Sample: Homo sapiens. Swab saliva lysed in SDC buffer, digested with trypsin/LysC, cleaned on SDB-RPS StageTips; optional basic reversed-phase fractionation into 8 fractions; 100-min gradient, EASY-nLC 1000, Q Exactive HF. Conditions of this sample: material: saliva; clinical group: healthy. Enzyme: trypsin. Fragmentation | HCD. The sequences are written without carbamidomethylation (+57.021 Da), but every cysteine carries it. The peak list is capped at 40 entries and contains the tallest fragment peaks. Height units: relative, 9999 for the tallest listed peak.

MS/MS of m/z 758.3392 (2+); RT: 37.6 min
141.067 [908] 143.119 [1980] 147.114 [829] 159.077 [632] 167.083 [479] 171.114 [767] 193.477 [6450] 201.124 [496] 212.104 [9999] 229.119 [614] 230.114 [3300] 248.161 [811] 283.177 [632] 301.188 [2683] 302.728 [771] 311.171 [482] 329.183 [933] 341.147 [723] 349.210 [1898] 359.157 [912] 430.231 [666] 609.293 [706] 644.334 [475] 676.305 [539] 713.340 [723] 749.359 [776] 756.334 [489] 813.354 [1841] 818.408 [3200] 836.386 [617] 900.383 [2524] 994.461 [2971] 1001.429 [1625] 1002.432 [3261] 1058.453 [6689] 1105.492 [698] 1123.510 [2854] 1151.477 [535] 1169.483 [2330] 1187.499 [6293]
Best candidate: GTAVEGTSGM[Oxidation]EMTTK (probable, 95%); else GTAVEGTSGMEM[Oxidation]TTK (outside chance, 5%)
PTMs: oxidation on M10; Calculated mass: 1514.6593 Da; Protein match: Desmoglein-3 (DSG3, P32926); Position in protein: 710-724; Protein's organism: Homo sapiens; Observed mass: 1514.664 Da; Residues whose order the peaks leave open: G1-T2, E11-M12
Identified fragments (best match): 212.104 -> b3-H2O; 1058.453 -> y10; 1187.499 -> y11; 230.114 -> b3; 994.461 -> y10-CH4SO; 301.188 -> a4; 900.383 -> y8; 1169.483 -> y11-H2O; 143.119 -> int(AV-CO); 349.210 -> y3; 813.354 -> y7; 1001.429 -> y9; 329.183 -> b4; 141.067 -> b2-H2O; 147.114 -> y1; 248.161 -> y2; 171.114 -> int(AV); 609.293 -> y5; 159.077 -> b2; 836.386 -> y8-CH4SO; 229.119 -> int(VE); 201.124 -> int(VE-CO); 756.334 -> y6; 311.171 -> b4-H2O